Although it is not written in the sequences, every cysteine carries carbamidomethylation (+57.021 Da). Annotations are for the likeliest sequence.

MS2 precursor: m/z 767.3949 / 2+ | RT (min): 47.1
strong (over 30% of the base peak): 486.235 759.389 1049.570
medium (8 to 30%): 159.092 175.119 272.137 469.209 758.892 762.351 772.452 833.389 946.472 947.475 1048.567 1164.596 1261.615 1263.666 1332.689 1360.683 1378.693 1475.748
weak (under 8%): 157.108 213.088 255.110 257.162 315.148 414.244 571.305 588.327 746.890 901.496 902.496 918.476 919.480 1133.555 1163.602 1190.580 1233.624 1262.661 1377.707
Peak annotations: 157.108: y1-H2O+, 159.092: W immonium, 175.119: y1+, 255.110: b2-NH3+, 257.162: y2-NH3+, 272.137: b2+, 315.148: int. WGA, 469.209: b4-NH3+, 486.235: b4+, 571.305: y5-NH3+, 588.327: y5+, 758.892: p-NH3++, 762.351: b6+, 772.452: y7+, 833.389: b7+, 901.496: y8+, 902.496: y8+ isotope, 918.476: a8+, 919.480: a8+ isotope, 946.472: b8+, 947.475: b8+ isotope, 1048.567: y9+, 1163.602: y10+, 1262.661: y11+, 1360.683: y12-NH3+, 1377.707: y12+
Sequences that fit:
1. RDVDFEAIWGAVR (confidence 99%)
PTMs: none
Formula: C69H104N20O20
Monoisotopic mass: 1532.7736 Da
Precursor error: +1.1 ppm
Order taken from the database: W9-V12

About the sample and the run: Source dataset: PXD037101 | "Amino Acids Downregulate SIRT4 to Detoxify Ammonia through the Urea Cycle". Sampled organism(s): Mus musculus. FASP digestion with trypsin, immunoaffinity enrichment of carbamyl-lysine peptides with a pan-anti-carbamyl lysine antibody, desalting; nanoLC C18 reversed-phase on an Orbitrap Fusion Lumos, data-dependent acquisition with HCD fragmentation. The sample: material: liver; extract: carbamyl-lysine peptide immunoenrichment. Peptides were produced with trypsin as the protease. Setup: Orbitrap Fusion Lumos, HCD.